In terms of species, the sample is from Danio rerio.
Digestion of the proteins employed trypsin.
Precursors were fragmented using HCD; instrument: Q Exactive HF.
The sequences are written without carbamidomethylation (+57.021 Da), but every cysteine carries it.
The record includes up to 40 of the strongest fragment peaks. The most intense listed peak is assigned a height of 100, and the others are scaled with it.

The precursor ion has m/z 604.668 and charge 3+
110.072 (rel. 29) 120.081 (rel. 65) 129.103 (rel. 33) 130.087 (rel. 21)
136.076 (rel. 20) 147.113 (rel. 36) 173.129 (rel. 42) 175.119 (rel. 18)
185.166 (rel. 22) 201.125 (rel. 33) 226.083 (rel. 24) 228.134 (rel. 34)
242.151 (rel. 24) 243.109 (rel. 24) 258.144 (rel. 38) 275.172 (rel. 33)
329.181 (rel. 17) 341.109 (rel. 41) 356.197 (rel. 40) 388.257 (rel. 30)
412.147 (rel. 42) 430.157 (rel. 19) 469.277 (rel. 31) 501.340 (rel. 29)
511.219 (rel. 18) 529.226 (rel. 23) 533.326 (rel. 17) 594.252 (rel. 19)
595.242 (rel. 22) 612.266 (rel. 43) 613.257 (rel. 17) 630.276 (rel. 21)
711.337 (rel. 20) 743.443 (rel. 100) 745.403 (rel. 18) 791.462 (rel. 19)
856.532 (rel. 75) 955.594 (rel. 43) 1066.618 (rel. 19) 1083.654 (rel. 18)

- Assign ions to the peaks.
  129.103 y1-H2O+, 130.087 y1-NH3+, 147.113 y1+, 173.129 VT-CO internal, 201.125 VT internal, 226.083 b2-H2O+, 228.134 VQ internal, 242.151 QL internal, 243.109 NQ internal, 258.144 y2-NH3+, 275.172 y2+, 329.181 TVQ internal, 341.109 b3-H2O+, 388.257 y3+, 412.147 b4-H2O+, 430.157 b4+, 469.277 LNQL internal, 501.340 y4+, 511.219 b5-H2O+, 529.226 b5+, 612.266 b6-H2O+, 630.276 b6+, 711.337 b7-H2O+, 743.443 y6+, 856.532 y7+, 955.594 y8+, 1066.618 y9-NH3+, 1083.654 y9+

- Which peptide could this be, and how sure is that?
  1. ENDAVTVQVLNQLIQK | 99%

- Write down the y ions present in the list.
  y1, y2, y3, y4, y6, y7, y8 and y9.

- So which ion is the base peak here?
  It is y6+ at m/z 743.443: the last 6 residues (NQLIQK), charge 1+.

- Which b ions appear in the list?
  b4, b5 and b6.

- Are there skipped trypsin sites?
  None.